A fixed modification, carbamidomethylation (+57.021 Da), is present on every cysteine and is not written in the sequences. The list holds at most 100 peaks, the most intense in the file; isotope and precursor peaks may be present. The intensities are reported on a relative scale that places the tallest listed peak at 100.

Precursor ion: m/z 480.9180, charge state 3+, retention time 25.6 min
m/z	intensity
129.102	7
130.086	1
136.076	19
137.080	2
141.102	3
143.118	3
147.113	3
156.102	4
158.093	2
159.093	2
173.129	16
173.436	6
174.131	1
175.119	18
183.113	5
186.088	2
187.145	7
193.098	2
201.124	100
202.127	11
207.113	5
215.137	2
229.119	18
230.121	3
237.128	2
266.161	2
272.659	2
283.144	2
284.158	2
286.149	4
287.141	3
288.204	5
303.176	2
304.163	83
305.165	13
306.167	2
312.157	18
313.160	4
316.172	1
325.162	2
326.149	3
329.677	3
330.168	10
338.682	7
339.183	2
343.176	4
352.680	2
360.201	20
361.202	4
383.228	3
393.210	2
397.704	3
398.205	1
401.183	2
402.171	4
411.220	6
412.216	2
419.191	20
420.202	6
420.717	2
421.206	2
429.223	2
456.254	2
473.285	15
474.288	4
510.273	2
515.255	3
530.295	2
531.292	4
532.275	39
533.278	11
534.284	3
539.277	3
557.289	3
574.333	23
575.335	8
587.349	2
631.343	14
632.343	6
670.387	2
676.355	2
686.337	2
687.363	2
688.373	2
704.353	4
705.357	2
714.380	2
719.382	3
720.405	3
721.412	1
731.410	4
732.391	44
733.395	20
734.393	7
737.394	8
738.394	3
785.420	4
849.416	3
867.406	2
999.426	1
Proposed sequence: HKGFSFYTIGQR - 0.99
Formula: C67H97N19O17
Theoretical neutral mass: 1439.7310 Da
Explained intensity: 27%
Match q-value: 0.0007
Protein: tRNA-specific 2-thiouridylase MnmA 1 (mnmA1, Q8R5X3)
Species: Fusobacterium nucleatum
Observed mass: 1439.732 Da
Order not fixed by the main ion series: H1-K2, G3-S5
Explained peaks: 175.119: y1 | 303.176: y2 | 360.201: y3 | 473.285: y4 | 574.333: y5 | 737.394: y6 | 266.161: b2 | 557.289: b5 | 704.353: b6 | 352.680: b6++ | 867.406: b7 | 158.093: y1-NH3 | 286.149: y2-NH3 | 343.176: y3-NH3 | 456.254: y4-NH3 | 719.382: y6-H2O | 539.277: b5-H2O | 686.337: b6-H2O | 849.416: b7-H2O | 532.275: b9-H2O++ | 676.355: a6 | 136.076: imm. Y | 137.080: imm. Y iso1 | 361.202: y3 iso1 | 474.288: y4 iso1 | 575.335: y5 iso1 | 705.357: b6 iso1 | 738.394: y6 iso1

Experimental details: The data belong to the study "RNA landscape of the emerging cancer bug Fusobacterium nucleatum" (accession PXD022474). In terms of species, the sample is from Fusobacterium nucleatum subsp. nucleatum ATCC 23726. Sample details: strain: ATCC 23726. Digestion protease: trypsin. The peptide ions were fragmented by HCD; the mass spectrometer was Orbitrap Fusion.